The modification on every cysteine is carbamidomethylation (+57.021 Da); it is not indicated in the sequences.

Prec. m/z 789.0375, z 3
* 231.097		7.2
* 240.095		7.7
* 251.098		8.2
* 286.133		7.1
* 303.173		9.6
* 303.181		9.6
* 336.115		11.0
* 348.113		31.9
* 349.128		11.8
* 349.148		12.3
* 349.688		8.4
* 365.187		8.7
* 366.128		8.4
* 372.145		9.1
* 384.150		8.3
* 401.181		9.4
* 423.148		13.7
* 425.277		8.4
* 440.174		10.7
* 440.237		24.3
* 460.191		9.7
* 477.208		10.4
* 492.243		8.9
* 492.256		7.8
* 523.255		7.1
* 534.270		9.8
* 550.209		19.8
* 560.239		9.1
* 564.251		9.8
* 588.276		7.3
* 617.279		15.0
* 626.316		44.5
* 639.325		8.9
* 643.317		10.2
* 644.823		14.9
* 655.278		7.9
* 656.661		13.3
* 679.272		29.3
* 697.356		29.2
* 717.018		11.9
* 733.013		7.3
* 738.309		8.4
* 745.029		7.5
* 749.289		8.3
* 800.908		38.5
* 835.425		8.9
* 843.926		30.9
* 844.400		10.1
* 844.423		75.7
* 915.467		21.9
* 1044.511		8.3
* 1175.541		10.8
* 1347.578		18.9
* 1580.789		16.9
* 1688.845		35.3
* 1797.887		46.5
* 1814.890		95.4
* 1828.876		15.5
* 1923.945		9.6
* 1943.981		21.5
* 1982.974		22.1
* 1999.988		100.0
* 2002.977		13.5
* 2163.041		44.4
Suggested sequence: DSYGQQSPTLLMEAFAWHQR (99%)
Modified residues: none; Chemical formula: C105H153N29O32S; Organism: Caulobacter vibrioides; Neutral mass: 2364.091 Da; Stretches of unproven order: D1-S2, S7-L10, Q19-R20
Fragment ions: 303.181 [y2], 440.237 [y3], 626.316 [y4], 697.356 [y5], 844.423 [y6], 915.467 [y7], 1044.511 [y8], 1175.541 [y9], 588.276 [y9^2], 644.823 [y10^2], 843.926 [y14^2], 1814.890 [y15], 1999.988 [y17], 2163.041 [y18], 366.128 [b3], 423.148 [b4], 679.272 [b6], 835.425 [y14-NH3^2], 1797.887 [y15-NH3], 1982.974 [y17-NH3], 348.113 [b3-H2O], 401.181 [int. GQQS], 425.277 [int. PTLL], 477.208 [int. YGQQ]

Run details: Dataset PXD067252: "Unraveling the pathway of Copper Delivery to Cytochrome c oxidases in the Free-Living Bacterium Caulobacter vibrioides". The origin of the sample is Caulobacter vibrioides NA1000. The sample: strain: NA1000; material: whole cells. The digestion used trypsin. Acquisition instrument: timsTOF Pro.